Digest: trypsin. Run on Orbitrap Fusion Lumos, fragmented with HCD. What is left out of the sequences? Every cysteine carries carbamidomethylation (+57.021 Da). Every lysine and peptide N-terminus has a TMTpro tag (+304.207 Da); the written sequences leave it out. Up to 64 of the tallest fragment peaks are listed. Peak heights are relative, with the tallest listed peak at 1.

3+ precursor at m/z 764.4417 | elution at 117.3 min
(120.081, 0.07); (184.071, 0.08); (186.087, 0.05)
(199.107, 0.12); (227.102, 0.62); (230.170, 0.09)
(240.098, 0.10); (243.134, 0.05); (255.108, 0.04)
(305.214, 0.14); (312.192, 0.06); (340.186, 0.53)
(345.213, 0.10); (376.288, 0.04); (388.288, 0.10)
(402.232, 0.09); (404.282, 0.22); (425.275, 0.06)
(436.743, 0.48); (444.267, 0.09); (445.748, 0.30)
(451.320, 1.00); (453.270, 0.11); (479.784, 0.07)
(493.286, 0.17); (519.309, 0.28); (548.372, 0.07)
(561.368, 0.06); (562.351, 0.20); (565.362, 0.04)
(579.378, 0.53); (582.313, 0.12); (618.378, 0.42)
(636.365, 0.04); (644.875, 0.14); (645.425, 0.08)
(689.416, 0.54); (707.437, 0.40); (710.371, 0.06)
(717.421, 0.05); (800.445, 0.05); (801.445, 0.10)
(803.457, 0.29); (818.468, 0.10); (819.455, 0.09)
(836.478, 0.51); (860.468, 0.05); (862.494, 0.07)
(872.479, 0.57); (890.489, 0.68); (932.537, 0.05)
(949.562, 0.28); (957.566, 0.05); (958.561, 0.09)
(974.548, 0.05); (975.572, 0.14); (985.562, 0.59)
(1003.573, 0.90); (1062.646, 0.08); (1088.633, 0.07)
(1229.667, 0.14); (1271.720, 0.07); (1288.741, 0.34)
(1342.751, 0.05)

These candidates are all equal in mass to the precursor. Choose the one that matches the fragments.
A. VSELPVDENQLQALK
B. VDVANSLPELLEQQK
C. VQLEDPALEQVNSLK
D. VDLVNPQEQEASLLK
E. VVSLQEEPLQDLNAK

B (VDVANSLPELLEQQK). Matches (b and y ions) = 3 for A, 17 for B, 3 for C, 3 for D and 2 for E.

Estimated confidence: firm, 99%
Assigned peaks:
451.320 → y1
579.378 → y2
707.437 → y3
836.478 → y4
949.562 → y5
1062.646 → y6
1288.741 → y8
644.875 → y8^2+
404.282 → b1
519.309 → b2
618.378 → b3
689.416 → b4
803.457 → b5
890.489 → b6
1003.573 → b7
1229.667 → b9
1342.751 → b10
561.368 → y2-H2O
562.351 → y2-NH3
818.468 → y4-H2O
819.455 → y4-NH3
932.537 → y5-NH3
1271.720 → y8-NH3
636.365 → y8-NH3^2+
872.479 → b6-H2O
985.562 → b7-H2O
376.288 → a1
862.494 → a6
975.572 → a7
186.087 → internal-AN
199.107 → internal-PE-CO
227.102 → internal-PE
243.134 → internal-EL
340.186 → internal-LPE
453.270 → internal-LPEL
582.313 → internal-PELLE
710.371 → internal-PELLEQ
305.214 → intact tag